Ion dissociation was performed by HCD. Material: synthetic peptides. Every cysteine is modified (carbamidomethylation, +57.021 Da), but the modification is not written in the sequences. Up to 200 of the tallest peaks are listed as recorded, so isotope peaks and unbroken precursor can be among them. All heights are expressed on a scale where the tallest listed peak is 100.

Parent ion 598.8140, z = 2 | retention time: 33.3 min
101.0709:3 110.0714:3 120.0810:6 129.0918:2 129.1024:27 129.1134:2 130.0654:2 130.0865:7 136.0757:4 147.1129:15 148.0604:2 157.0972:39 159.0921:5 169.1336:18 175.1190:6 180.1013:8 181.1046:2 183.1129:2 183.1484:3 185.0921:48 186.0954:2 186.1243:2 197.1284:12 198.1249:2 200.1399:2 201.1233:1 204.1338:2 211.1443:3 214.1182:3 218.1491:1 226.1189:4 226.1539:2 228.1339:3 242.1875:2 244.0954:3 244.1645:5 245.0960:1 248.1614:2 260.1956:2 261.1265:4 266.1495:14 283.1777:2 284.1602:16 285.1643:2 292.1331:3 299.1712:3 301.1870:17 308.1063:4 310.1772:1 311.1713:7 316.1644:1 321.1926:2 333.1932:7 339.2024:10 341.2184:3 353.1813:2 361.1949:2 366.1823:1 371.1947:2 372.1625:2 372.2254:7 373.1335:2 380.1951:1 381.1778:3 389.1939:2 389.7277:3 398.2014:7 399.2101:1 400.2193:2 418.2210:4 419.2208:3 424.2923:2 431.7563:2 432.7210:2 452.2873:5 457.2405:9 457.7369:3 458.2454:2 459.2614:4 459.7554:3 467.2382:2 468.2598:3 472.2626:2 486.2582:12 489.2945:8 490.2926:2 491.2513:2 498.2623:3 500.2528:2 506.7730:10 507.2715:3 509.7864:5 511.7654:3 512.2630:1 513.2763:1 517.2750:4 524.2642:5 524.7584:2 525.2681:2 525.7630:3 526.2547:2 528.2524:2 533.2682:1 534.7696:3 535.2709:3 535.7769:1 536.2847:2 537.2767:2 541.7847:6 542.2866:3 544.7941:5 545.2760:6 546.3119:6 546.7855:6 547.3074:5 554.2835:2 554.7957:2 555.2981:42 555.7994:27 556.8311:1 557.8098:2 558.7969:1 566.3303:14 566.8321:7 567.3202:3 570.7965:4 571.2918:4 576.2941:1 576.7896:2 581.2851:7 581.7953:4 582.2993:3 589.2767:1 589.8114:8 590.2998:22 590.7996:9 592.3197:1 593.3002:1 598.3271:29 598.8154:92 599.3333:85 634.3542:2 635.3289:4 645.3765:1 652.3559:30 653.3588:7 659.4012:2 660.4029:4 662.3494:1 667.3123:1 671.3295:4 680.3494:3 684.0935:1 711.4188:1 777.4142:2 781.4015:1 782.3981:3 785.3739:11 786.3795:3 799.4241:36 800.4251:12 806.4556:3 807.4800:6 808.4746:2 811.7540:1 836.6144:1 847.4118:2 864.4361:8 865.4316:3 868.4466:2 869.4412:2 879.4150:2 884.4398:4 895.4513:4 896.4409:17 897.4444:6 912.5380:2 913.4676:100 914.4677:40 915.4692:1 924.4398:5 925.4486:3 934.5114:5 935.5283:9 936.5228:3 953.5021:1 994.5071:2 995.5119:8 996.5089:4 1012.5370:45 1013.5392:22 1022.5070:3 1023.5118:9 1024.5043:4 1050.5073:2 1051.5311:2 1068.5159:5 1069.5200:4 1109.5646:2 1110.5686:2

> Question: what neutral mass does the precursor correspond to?
1195.613 Da [(m/z − 1.00728) × 2].

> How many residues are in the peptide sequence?
It contains 9 residues.

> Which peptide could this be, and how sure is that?
1) SPVNFYRWK 0.99

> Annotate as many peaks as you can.
120.0810 (immonium F); 129.1024 (y1-H2O); 129.1134 (immonium R); 130.0865 (y1-NH3); 136.0757 (immonium Y); 147.1129 (y1); 157.0972 (a2); 159.0921 (immonium W); 169.1336 (internal-PV-CO); 185.0921 (b2); 186.0954 (b2 isotope); 186.1243 (internal-VN-CO); 197.1284 (internal-PV); 214.1182 (internal-VN); 266.1495 (b3-H2O); 284.1602 (b3); 285.1643 (b3 isotope); 311.1713 (internal-PVN); 316.1644 (y2-NH3); 333.1932 (y2); 380.1951 (b4-H2O); 381.1778 (b4-NH3); 398.2014 (b4); 400.2193 (y5 2+); 432.7210 (b7 2+); 457.2405 (y6 2+); 467.2382 (internal-FYR); 472.2626 (y3-NH3); 489.2945 (y3); 498.2623 (y7-NH3 2+); 506.7730 (y7 2+); 507.2715 (y7 2+ isotope); 517.2750 (a5); 525.7630 (b8 2+); 545.2760 (b5); 546.7855 (y8-NH3 2+); 555.2981 (y8 2+); 555.7994 (y8 2+ isotope); 581.2851 (internal-NFYR); 589.8114 (p-H2O 2+); 590.2998 (p-NH3 2+); 590.7996 (p-NH3 2+ isotope); 598.8154 (p 2+); 635.3289 (y4-NH3); 652.3559 (y4); 653.3588 (y4 isotope); 782.3981 (y5-NH3); 799.4241 (y5); 800.4251 (y5 isotope); 847.4118 (b7-NH3); 864.4361 (b7); 865.4316 (b7 isotope); 896.4409 (y6-NH3); 897.4444 (y6-NH3 isotope); 913.4676 (y6); 914.4677 (y6 isotope); 915.4692 (y6 2nd isotope); 995.5119 (y7-NH3); 996.5089 (y7-NH3 isotope); 1012.5370 (y7); 1013.5392 (y7 isotope); 1050.5073 (b8)

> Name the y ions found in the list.
y1, y2, y3, y4, y5, y6, y7 and y8.

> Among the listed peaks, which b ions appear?
b2, b3, b4, b5, b7 and b8.

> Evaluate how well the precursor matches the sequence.
Theoretical m/z = 598.8142, thus error = -0.3 ppm.

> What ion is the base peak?
Identity of m/z 913.4676: y6 - the last 6 residues (NFYRWK), charge 1+.